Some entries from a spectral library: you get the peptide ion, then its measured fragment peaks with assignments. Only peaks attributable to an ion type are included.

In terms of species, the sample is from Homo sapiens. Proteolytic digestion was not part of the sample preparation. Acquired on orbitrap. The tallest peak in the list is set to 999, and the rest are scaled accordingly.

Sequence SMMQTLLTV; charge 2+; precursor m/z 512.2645
72.081	548 "immonium V"
74.061	344 "immonium T"
86.097	999 "immonium L/I"
104.053	129 "immonium M"
118.086	509 "y1"
191.085	367 "a2"
201.124	93 "y2-H2O"
219.080	210 "b2"
219.134	830 "y2"
314.207	94 "y3-H2O"
328.221	48 "internal TLL"
332.217	43 "y3"
343.144	93 "internal MQT-H2O"
361.154	77 "internal MQT"
429.269	57 "internal TLLT"
478.180	38 "b4"
528.338	45 "y5-H2O"
561.216	84 "b5-H2O"
579.227	108 "b5"
674.300	138 "b6-H2O"
692.309	127 "b6"
787.442	62 "y7-H2O"
How sure: 0.99

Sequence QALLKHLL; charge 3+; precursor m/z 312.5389
84.045	141 "immonium Q-NH3"
86.097	999 "immonium L/I"
110.072	68 "immonium H"
132.102	81 "y1"
182.092	30 "b2-H2O"
183.077	28 "b2-NH3"
245.186	42 "y2"
247.160	20 "y4-NH3++"
295.176	32 "b3-H2O"
368.757	36 "y6++"
379.244	53 "internal LKH"
382.244	88 "y3"
393.753	28 "b7-H2O++"
402.758	38 "b7++"
404.277	40 "y7++"
492.329	36 "y4-H2O"
510.341	117 "y4"
623.422	251 "y5"
How sure: 0.85
Close rivals: QAIIKHLL, 0.05; QAILKHLL, 0.05

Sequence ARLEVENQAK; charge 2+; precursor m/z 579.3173
84.081	18 "immonium K-NH3"
86.097	24 "immonium L/I"
101.071	15 "immonium Q"
129.103	32 "y1-H2O"
130.087	13 "y1-NH3"
147.113	20 "y1"
218.150	20 "y2"
406.717	16 "b7++"
460.252	11 "y4"
470.272	13 "b4"
569.341	21 "b5"
698.384	44 "b6"
812.429	34 "b7"
912.491	16 "a8"
930.492	10 "y8"
940.487	52 "b8"
983.526	19 "a9"
1011.522	42 "b9"
1157.630	999 "precursor"
How sure: 0.99

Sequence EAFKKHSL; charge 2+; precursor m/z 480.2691
84.045	40 "immonium E-H2O"
84.081	113 "immonium K-NH3"
86.097	269 "immonium L/I"
102.056	81 "a1"
120.081	99 "immonium F"
132.102	116 "y1"
173.092	164 "a2"
201.087	163 "b2"
201.124	37 "y2-H2O"
219.134	247 "y2"
338.183	35 "y3-H2O"
356.193	81 "y3"
380.230	144 "y6++"
484.289	67 "y4"
586.336	30 "b5-H2O"
604.346	30 "b5"
612.383	78 "y5"
810.426	217 "b7-H2O"
828.437	332 "b7"
959.535	999 "precursor"
How sure: 0.99